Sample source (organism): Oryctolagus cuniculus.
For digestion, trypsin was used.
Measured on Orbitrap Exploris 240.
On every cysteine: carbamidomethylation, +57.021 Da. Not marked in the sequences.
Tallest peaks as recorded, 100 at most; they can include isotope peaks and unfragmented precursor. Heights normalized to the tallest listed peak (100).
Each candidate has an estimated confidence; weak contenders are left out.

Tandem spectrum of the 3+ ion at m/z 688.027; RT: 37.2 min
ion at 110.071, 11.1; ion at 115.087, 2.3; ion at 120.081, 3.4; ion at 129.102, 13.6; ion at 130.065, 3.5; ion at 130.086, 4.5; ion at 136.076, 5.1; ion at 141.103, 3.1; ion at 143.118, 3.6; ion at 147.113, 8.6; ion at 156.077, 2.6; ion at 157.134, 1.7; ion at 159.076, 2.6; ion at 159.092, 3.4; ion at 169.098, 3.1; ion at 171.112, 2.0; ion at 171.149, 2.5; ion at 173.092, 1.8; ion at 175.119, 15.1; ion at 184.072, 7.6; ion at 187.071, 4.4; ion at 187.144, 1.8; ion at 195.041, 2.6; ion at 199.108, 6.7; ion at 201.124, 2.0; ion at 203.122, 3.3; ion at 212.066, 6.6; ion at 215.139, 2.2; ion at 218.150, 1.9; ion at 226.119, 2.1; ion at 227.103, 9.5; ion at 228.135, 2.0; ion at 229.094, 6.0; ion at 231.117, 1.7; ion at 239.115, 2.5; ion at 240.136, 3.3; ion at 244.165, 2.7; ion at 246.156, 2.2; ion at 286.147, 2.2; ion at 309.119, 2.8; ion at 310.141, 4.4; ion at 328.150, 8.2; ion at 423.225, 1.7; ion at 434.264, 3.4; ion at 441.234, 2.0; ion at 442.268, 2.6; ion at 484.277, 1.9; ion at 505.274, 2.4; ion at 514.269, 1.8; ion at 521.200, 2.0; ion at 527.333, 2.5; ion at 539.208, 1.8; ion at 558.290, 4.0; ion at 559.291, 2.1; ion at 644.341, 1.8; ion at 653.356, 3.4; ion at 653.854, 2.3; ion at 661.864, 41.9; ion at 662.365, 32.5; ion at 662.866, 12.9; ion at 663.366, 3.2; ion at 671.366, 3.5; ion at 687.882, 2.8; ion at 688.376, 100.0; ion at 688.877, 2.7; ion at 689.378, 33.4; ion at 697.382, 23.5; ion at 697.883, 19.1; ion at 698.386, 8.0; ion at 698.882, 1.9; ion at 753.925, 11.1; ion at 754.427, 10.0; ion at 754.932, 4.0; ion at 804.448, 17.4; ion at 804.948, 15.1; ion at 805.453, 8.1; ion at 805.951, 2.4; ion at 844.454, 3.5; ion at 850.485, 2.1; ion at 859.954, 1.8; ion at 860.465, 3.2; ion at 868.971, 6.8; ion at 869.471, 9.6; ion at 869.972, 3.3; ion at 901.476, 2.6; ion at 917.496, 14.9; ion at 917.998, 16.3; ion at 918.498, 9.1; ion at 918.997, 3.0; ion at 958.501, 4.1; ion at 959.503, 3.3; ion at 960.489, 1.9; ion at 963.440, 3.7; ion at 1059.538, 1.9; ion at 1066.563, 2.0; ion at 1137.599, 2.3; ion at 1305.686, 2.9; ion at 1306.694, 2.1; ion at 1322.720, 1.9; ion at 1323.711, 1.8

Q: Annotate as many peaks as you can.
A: AP-CO internal at 141.103 | AS internal at 159.076 | AP internal at 169.098 | y1 at 175.119 | TL-CO internal at 187.144 | PE-CO internal at 199.108 | b2-NH3 at 212.066 | TL internal at 215.139 | PE internal at 227.103 | b2 at 229.094 | APA internal at 240.136 | y2 at 246.156 | b3-NH3 at 309.119 | PET-H2O internal at 310.141 | PET internal at 328.150 | y8++ at 434.264 | PETL internal at 441.234 | y5 at 527.333 | b5-NH3 at 539.208 | y13-NH3++ at 653.356 | y13-NH3++ 13C at 653.854 | y13++ at 661.864 | y13++ 13C at 662.365 | y13++ 13C2 at 662.866 | y13++ 13C3 at 663.366 | y14++ at 697.382 | y14++ 13C at 697.883 | y14++ 13C2 at 698.386 | y14++ 13C3 at 698.882 | y15++ at 753.925 | y15++ 13C at 754.427 | y15++ 13C2 at 754.932 | y16++ at 804.448 | y16++ 13C at 804.948 | y16++ 13C2 at 805.453 | y16++ 13C3 at 805.951 | y8-NH3 at 850.485 | y17++ at 868.971 | y17++ 13C at 869.471 | y17++ 13C2 at 869.972 | y18++ at 917.496 | y18++ 13C at 917.998 | y18++ 13C2 at 918.498 | y18++ 13C3 at 918.997 | y10-NH3 at 1066.563 | y11-NH3 at 1137.599 | y13-NH3 at 1305.686 | y13-NH3 13C at 1306.694 | y13 at 1322.720

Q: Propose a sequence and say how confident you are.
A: NNPETLAPAASESPRPALAR
Probability correct: 99%
Next best: -

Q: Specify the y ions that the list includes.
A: y1, y2, y5, y8, y13, y14, y15, y16, y17 and y18.

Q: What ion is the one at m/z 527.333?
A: The annotation at m/z 527.333 is y5, which stands for the last 5 residues (PALAR), charge 1+.